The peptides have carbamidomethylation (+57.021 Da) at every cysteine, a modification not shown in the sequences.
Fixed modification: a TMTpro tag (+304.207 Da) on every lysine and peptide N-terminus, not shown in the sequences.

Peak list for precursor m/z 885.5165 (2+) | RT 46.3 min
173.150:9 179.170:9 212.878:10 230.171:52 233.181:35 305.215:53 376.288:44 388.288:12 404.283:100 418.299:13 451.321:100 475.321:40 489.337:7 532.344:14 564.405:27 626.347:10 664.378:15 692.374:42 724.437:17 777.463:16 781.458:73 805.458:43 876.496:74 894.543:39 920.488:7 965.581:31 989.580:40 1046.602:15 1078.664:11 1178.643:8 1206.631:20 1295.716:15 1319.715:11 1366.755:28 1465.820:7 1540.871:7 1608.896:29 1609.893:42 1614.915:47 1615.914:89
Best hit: VAGCLALGCIK
P(correct): 99%
Modifications: only the fixed ones | Molecular formula: C65[13C]14H138N16[15N]4O20S2 | Calculated mass: 1769.0189 Da | Mass error: -0.2 ppm | Share of listed intensity explained: 70% | Cleavages seen: 10 of 10 | Source protein: Rho family-interacting cell polarization regulator 1 (RIPOR1, Q6ZS17)
Marked peaks:
mz,ion
305.215,tag ion
376.288,a1
404.283,b1
451.321,y1
475.321,b2
532.344,b3
564.405,y2
664.378,a4
692.374,b4
724.437,y3
777.463,a5
781.458,y4
805.458,b5
876.496,b6
894.543,y5
965.581,y6
989.580,b7
1046.602,b8
1078.664,y7
1178.643,a9
1206.631,b9
1295.716,y9
1319.715,b10
1366.755,y10

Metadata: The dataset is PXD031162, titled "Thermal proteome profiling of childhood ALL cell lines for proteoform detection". The biological source of the sample is Homo sapiens. Recorded for this sample: material: cells; health: childhood B cell precursor acute lymphoblastic leukemia; extract: soluble protein after heat treatment; fraction: 56. Peptides were produced with trypsin as the protease. Spectra from Q Exactive HF, fragmentation method HCD.